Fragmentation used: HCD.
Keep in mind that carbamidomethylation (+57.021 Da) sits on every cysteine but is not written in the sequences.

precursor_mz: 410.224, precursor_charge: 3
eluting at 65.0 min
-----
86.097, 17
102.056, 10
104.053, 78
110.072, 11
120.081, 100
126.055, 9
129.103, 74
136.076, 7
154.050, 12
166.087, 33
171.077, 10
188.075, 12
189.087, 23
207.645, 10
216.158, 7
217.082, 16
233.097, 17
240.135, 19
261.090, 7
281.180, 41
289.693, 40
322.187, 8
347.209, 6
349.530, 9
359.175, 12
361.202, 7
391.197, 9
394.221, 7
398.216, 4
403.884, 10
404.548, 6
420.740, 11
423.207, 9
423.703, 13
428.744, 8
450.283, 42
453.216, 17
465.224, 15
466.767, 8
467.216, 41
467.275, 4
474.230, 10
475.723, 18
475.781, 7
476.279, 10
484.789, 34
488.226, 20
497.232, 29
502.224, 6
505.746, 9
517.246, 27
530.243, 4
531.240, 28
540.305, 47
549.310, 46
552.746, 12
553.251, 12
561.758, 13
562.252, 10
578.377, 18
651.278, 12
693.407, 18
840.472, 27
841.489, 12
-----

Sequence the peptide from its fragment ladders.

From precursor m/z 410.224 and charge 3+, the neutral mass comes to 1227.650 Da.

y-ion ladder, read starting at the C-terminus, from H2O plus a proton (19.018):
y1 166.087: +147.069 = F
y2 322.187: +156.100 = R
y3 450.283: +128.096 = K
y4 578.377: +128.094 = K
y5 693.407: +115.030 = D
y6 840.472: +147.065 = F
What remains between the final y ion and the whole peptide (MH+)? 388.19 = a gap, left open

b ladder as read from the N-terminus, with a proton (1.007) as the base:
b2 261.090: +260.083 = perhaps E + M (order unknown)
b? 651.278: +390.188 = a gap, left open

Across the two ladders, b 261.090 to the complement of y 840.472: 128.10 = K

These singly charged ions give only part of the sequence: {260.083}KFDKKRF.

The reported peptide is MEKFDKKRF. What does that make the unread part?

260.083 Da is ME, whose residues add up to 260.083.
Calculated mass 1227.643 Da; observed 1227.650 Da.

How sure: 99%
Assigned peaks: 166.09: y1 +F | 322.19: y2 +R | 450.28: y3 +K | 578.38: y4 +K | 289.69: y4^2+ | 693.41: y5 +D | 347.21: y5^2+ | 840.47: y6 +F | 420.74: y6^2+ | 484.79: y7^2+ +K | 549.31: y8^2+ +E | 261.09: b2 +ME | 651.28: b5 +KFD | 281.18: y4-17^2+ | 475.78: y7-18^2+ | 476.28: y7-17^2+ | 540.31: y8-18^2+ | 233.10: a2 | 404.55: precursor-17^3+ | 391.20: internal KFD | 102.06: imm(E) | 104.05: imm(M) | 120.08: imm(F)